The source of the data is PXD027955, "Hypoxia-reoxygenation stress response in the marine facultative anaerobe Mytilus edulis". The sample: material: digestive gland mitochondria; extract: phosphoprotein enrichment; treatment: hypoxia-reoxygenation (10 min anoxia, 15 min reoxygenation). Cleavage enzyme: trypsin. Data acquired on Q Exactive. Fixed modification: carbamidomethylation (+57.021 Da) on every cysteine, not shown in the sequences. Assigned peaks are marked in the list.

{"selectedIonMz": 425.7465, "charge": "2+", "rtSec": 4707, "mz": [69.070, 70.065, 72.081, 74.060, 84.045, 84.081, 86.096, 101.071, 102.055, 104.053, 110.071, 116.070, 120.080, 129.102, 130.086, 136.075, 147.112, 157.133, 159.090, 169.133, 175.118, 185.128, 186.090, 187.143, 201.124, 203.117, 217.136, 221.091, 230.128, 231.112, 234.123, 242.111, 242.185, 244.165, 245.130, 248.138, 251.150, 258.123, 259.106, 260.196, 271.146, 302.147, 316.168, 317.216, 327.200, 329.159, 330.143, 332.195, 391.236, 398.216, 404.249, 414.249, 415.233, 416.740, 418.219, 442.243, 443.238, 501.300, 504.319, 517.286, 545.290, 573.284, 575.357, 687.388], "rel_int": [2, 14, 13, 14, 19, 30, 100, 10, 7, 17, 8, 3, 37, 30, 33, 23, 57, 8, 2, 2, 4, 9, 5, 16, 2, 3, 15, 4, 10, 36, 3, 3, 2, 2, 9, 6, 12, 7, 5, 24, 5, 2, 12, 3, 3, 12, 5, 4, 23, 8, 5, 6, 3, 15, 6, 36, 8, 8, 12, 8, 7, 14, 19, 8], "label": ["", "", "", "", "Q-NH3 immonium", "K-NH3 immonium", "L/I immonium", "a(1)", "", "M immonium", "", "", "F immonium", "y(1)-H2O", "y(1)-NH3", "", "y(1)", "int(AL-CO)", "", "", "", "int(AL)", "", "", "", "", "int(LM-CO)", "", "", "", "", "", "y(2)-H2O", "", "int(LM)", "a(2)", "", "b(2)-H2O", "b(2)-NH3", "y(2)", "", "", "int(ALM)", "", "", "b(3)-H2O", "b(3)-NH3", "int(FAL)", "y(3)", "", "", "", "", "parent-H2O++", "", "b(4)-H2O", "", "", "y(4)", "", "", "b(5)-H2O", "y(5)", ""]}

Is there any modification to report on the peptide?
Negative.

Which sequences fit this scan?
QFALMIK
How sure: high
Next best: none

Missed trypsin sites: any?
Zero missed sites.

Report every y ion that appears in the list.
y1, y2, y3, y4 and y5.

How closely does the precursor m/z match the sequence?
The theoretical value, m/z 425.7464, yields a relative error of +0.2 ppm.

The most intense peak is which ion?
m/z 86.096 is L/I immonium: the immonium ion of leucine or isoleucine.